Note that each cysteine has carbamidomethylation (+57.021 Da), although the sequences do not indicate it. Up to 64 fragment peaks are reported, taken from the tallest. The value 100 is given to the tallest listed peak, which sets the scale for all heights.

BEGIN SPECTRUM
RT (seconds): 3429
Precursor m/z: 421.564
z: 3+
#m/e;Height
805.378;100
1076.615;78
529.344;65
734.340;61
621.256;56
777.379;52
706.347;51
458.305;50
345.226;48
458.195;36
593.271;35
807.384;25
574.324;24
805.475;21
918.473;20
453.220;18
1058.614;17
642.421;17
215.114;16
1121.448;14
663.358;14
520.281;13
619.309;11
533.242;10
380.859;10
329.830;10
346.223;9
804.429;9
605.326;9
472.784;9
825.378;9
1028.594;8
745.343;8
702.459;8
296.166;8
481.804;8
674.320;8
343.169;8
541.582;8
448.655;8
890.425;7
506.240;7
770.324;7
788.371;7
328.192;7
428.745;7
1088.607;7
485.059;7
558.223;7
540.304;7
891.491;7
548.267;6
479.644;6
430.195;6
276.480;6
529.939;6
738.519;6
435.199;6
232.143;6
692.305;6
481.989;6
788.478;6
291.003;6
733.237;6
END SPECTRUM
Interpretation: DADRYLALIGR (confidence 98%)
Mods: none | Backbone bonds with an ion: 8 of 10 | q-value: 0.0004 | Order not fixed by the main ion series: D3-R4, G10-R11
Interpreted peaks:
y2-NH3+ 215.11
y2+ 232.14
y3-NH3+ 328.19
int ADR 343.17
y3+ 345.23
b4+ 458.20
y4+ 458.31
y8-NH3++ 472.78
y5+ 529.34
y10++ 574.32
b5+ 621.26
y6+ 642.42
a6+ 706.35
b6+ 734.34
a7+ 777.38
b7-NH3+ 788.37
y7-NH3+ 788.48
b7+ 805.38
y7+ 805.48
b8+ 918.47
y9-H2O+ 1058.61
y9+ 1076.62

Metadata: Proteins were subjected to digestion with trypsin. Note that the instrument was timsTOF Pro.